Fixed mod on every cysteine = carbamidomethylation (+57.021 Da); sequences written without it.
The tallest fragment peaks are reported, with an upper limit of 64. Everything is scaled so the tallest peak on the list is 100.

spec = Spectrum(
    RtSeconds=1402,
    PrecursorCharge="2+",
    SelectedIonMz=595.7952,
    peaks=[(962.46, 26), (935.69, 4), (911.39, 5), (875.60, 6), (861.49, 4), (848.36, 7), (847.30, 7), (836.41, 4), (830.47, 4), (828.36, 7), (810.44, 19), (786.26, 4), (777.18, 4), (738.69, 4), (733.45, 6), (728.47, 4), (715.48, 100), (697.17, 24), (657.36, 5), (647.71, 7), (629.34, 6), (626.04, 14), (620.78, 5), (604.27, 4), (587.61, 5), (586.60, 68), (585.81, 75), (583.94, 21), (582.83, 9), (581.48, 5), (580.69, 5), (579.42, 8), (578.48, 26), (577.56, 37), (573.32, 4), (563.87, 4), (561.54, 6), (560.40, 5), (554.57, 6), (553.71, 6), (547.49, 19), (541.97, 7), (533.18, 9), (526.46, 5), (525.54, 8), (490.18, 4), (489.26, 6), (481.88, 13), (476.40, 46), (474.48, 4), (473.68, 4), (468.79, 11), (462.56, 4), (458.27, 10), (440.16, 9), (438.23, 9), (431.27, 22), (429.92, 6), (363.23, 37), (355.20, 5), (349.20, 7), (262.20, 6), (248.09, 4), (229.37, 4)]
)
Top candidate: Q[Deamidated]VSCPAALTSR 0.99
PTMs: deamidation on Q1
Monoisotopic mass: 1189.5761 Da
Intensity explained: 37%
Bond coverage: 8 of 10
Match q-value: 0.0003
Neutral mass: 1189.576 Da
Order taken from the database: Q1-V2, S10-R11
Ion assignments:
y7+: 715.48
y4+: 476.40
y3+: 363.23
y9+: 962.46
b8-H2O+: 810.44
y5+: 547.49
y9++: 481.88
b4-H2O+: 458.27
y8++: 438.23
b8+: 828.36
y2+: 262.20
y8+: 875.60
b5+: 573.32
b2+: 229.37

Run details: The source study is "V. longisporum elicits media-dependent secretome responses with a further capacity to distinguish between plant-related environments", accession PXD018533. organism=Verticillium longisporum. Recorded for this sample: strain: Vl43; material: culture supernatant (exoproteome); medium: simulated xylem medium; time: 4 days in test medium after 4 days pre-culture. Cleavage enzyme: trypsin. Fragment spectra were generated by CID and measured on LTQ Orbitrap Velos. Expect fragment mass errors of up to 0.5 m/z.